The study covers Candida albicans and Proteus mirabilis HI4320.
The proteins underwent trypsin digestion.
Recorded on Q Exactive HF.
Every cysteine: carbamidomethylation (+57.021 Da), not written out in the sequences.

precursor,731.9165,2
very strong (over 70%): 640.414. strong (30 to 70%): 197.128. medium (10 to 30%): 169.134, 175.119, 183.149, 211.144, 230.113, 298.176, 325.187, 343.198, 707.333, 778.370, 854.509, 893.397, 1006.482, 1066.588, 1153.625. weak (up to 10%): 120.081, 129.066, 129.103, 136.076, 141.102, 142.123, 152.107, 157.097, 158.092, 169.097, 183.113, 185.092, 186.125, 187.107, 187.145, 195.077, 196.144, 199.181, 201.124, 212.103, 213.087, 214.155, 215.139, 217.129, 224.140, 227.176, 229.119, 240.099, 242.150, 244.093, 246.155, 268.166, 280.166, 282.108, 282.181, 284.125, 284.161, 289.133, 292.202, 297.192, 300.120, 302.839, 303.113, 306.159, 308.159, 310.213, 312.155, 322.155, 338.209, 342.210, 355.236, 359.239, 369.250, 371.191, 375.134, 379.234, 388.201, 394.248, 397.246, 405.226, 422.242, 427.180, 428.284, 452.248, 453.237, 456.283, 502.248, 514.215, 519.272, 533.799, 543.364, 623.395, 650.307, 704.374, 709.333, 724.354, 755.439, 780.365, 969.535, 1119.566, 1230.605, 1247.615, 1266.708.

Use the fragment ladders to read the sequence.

Precursor (2+) at m/z 731.9165: neutral mass 1461.818 Da.

The y series is read from the C-terminus and starts from water plus a proton (19.018):
y1 175.119: +156.101 = R
y2 246.155: +71.036 = A
y3 359.239: +113.084 = L/I
y5 543.364: +184.125 = a gap (could be A + L/I, in either order)
y6 640.414: +97.050 = P
y7 755.439: +115.025 = D
y8 854.509: +99.070 = V
y9 969.535: +115.026 = D
y10 1066.588: +97.053 = P
y11 1153.625: +87.037 = S
y12 1266.708: +113.083 = L/I
Remaining mass between the last y ion and MH+: 196.12 = a gap (could be P + V, in either order)

Series: b; read from: N-terminus; start: a proton (1.007):
b2 197.128: +196.121 = a gap (could be P + V, in either order)
b3 310.213: +113.085 = L/I
b4 397.246: +87.033 = S

Sequence with mass gaps: [196.121 Da]LSPDVDP[184.125 Da]LAR. Mass does not tell L from I, so L stands for either.

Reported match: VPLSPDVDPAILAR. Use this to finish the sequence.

VP accounts for the 196.121 gap (calc. 196.121).
AI accounts for the 184.125 gap (calc. 184.121).
Calculated mass 1461.819 Da; observed 1461.818 Da.

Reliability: near certain
Peak identities:
y1+ 175.119
y2+ 246.155
y3+ 359.239
y5+ 543.364
y6+ 640.414
y7+ 755.439
y8+ 854.509
y9+ 969.535
y10+ 1066.588
y10++ 533.799
y11+ 1153.625
y12+ 1266.708
b2+ 197.128
b3+ 310.213
b4+ 397.246
y1-NH3+ 158.092
y3-NH3+ 342.210
y6-NH3+ 623.395
b3-H2O+ 292.202
b4-H2O+ 379.234
a2+ 169.134
a4+ 369.250
PA-CO internal 141.102
SP-CO internal 157.097
PA internal 169.097
LS-H2O internal 183.113
PL-CO internal 183.149
SP internal 185.092
IL-CO internal 199.181
LS internal 201.124
PL internal 211.144
PD internal 213.087
IL internal 227.176
PLS-H2O internal 280.166
SPD-H2O internal 282.108
PAI internal 282.181
DPA internal 284.125
PLS internal 298.176
SPD internal 300.120
PDV internal 312.155
PDVD internal 427.180
Probable second peptide in the scan: LTQLLDAGMNVMR [z=2] - b2+ 215.139, y2+ 306.159, b3+ 343.198, y3+ 405.226, b4+ 456.283, y4+ 519.272, y5+ 650.307, y6+ 707.333, y7+ 778.370, y8+ 893.397, y9+ 1006.482, y10+ 1119.566, y11+ 1247.615